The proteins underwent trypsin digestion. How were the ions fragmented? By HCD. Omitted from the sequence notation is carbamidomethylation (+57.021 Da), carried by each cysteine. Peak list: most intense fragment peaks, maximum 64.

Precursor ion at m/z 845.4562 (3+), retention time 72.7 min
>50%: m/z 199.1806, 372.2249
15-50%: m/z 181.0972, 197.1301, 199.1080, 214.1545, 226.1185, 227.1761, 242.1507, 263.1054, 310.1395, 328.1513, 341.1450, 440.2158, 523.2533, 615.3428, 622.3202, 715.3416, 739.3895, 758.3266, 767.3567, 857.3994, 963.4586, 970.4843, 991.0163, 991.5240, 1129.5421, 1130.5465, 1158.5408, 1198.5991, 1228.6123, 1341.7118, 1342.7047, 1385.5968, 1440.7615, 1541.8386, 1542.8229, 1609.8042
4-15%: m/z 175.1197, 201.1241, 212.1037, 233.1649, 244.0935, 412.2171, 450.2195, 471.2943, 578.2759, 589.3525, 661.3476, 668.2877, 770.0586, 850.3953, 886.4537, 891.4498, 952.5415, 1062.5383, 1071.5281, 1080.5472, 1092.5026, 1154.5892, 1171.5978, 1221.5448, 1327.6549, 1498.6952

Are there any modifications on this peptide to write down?
Modifications to report: none.

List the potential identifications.
LIPTEPDQVTVIVNEFHMVPQK
ID confidence: 0.90

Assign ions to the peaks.
a2+ at 199.1806 | b2+ at 227.1761 | int PTE-H2O at 310.1395 | int PTE at 328.1513 | int PDQ at 341.1450 | y3+ at 372.2249 | int PDQV at 440.2158 | y4+ at 471.2943 | int PTEPDQ at 668.2877 | y6+ at 739.3895 | y20+++ at 770.0586 | y7+ at 886.4537 | y17++ at 991.0163 | y17++ isotope at 991.5240 | y9+ at 1129.5421 | y9+ isotope at 1130.5465 | y20++ at 1154.5892 | y10+ at 1228.6123 | y11+ at 1341.7118 | y11+ isotope at 1342.7047 | y12+ at 1440.7615 | y13+ at 1541.8386
Likely also present: QLLFTTPNLNQHISGVILYEETFHQSTDK [z=4] - b2+ at 242.1507 | y4+ at 450.2195 | y5+ at 578.2759 | y6+ at 715.3416 | y8+ at 963.4586 | y9+ at 1092.5026 | y10+ at 1221.5448